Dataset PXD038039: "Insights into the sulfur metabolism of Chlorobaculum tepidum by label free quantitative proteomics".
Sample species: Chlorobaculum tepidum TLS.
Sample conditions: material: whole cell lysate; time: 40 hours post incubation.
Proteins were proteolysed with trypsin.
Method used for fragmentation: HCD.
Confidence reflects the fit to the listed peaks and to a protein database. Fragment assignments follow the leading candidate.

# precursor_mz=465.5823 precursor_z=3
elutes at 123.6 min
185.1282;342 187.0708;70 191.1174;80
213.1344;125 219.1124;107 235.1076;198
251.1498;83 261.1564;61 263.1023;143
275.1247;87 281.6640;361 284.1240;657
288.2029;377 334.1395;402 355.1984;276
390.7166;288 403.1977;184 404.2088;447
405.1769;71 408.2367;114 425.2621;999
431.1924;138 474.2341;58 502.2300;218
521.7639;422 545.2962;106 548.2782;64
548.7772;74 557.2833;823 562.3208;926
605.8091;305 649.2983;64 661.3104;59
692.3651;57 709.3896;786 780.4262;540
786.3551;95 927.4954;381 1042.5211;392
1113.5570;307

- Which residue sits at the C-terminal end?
  Arginine, R.

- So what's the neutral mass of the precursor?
  The m/z less the proton mass (1.00728), all multiplied by 3, is 1393.725 Da.

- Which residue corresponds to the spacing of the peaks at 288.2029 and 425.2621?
  The distance between the peaks is 137.0592, which fits the residue mass of histidine (H), 137.0589.

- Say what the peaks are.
  288.2029  y2
425.2621  y3
213.1344  y3^2+
562.3208  y4
281.6640  y4^2+
709.3896  y5
355.1984  y5^2+
780.4262  y6
390.7166  y6^2+
927.4954  y7
1042.5211  y8
521.7639  y8^2+
1113.5570  y9
557.2833  y9^2+
605.8091  y10^2+
404.2088  y10^3+
185.1282  b2
408.2367  y3-NH3
545.2962  y4-NH3
692.3651  y5-NH3
548.2782  y9-H2O^2+
187.0708  AD internal
191.1174  FA-CO internal
219.1124  FA internal
235.1076  DF-CO internal
251.1498  HL internal
263.1023  DF internal
275.1247  HH internal
284.1240  PAD internal
334.1395  ADF internal
405.1769  ADFA internal
431.1924  PADF internal
502.2300  PADFA internal
649.2983  PADFAF internal
548.7772  y9-H2O^2+ M+1

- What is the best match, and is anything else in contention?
  LAPADFAFHHLR [confident]